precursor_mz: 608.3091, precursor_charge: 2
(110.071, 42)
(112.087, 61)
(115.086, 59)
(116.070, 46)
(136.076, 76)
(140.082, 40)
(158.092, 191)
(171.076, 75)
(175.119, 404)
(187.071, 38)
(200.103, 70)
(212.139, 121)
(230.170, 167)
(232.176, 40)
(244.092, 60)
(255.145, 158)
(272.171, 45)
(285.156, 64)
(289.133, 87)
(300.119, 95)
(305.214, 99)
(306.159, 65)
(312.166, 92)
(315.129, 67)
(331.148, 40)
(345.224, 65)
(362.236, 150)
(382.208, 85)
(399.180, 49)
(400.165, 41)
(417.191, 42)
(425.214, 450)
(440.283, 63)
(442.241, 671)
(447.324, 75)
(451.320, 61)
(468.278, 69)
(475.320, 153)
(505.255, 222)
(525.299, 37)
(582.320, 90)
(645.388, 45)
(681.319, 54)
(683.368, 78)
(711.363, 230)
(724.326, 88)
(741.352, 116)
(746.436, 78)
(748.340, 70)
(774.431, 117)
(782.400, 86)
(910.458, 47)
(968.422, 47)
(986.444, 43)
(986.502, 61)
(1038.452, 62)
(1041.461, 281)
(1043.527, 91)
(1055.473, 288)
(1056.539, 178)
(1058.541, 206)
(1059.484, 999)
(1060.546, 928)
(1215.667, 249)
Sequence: [+304.2071]-YGGEAQMR
Match probability: 99%
Mass error: -0.2 ppm
Explained intensity: 22%
Cleavages seen: 7 of 7
From protein: Nuclear pore complex protein Nup155 (Nup155, Q99P88)
Observed mass: 1214.604 Da
Fragment annotation:
* 175.119 = y1+
* 306.159 = y2+
* 505.255 = y4+
* 748.340 = y7+
* 468.278 = b1+
* 525.299 = b2+
* 582.320 = b3+
* 711.363 = b4+
* 782.400 = b5+
* 910.458 = b6+
* 158.092 = y1-NH3+
* 289.133 = y2-NH3+
* 417.191 = y3-NH3+
* 440.283 = a1+
* 683.368 = a4+
* 112.087 = imm R-NH3
* 136.076 = imm Y
* 305.214 = cleaved tag

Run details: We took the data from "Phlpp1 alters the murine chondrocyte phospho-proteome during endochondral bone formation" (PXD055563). Source organism: Mus musculus. Digestion was done with trypsin. For these measurements the instrument was Orbitrap Fusion Lumos.